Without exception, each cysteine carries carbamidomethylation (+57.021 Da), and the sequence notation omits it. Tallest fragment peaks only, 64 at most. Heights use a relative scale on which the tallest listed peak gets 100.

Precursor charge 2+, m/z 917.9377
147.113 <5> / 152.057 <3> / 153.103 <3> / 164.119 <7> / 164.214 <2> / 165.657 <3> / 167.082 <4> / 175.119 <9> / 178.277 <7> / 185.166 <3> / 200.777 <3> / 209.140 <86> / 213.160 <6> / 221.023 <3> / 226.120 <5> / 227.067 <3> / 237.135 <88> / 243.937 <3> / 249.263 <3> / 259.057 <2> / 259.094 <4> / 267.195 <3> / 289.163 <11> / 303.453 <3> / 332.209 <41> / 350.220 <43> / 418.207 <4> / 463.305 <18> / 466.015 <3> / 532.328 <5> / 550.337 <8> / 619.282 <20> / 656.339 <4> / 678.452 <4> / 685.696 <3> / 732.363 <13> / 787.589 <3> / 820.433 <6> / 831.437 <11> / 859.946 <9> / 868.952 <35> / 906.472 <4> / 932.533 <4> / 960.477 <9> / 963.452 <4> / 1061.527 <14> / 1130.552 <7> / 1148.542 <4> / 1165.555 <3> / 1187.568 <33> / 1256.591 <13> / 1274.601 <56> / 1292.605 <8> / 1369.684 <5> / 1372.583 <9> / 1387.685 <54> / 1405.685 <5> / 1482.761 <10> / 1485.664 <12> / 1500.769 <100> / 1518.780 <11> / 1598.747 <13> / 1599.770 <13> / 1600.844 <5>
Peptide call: HVILSGS[Phospho]TEVISNEGGR
Certainty: 0.95
Lower-ranked matches: n/a
Formula: C73H124N23O30P; Calculated mass: 1833.8622 Da; Intensity explained: 81%; Cleavages seen: 12 of 16; Observed mass: 1833.861 Da; Residues whose order the peaks leave open: H1-V2, G6-S7, S12-N13
Ion assignments: 1500.77 (y15-H3PO4); 237.14 (b2); 209.14 (a2); 1274.60 (y13-H3PO4); 1387.69 (y14-H3PO4); 350.22 (b3); 332.21 (b3-H2O); 868.95 (prec-H3PO4++); 1187.57 (y12-H3PO4); 619.28 (y6); 463.31 (b4); 1061.53 (y10); 1598.75 (y15); 732.36 (y7); 1599.77 (y15 iso1); 1485.66 (y14); 289.16 (y3); 831.44 (y8); 1372.58 (y13); 175.12 (y1); 960.48 (y9); 550.34 (b5); 1130.55 (y11-H3PO4); 213.16 (internal VI); 532.33 (b5-H2O); 906.47 (b9-H3PO4); 418.21 (y4); 185.17 (internal VI-CO)

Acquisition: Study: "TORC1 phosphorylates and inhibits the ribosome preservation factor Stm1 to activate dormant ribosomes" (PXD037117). The study's record names Saccharomyces cerevisiae and Homo sapiens. Sample conditions: extract: phosphopeptides (Fe(III)-IMAC enrichment). The mass spectrometer used for acquisition was Orbitrap Fusion Lumos.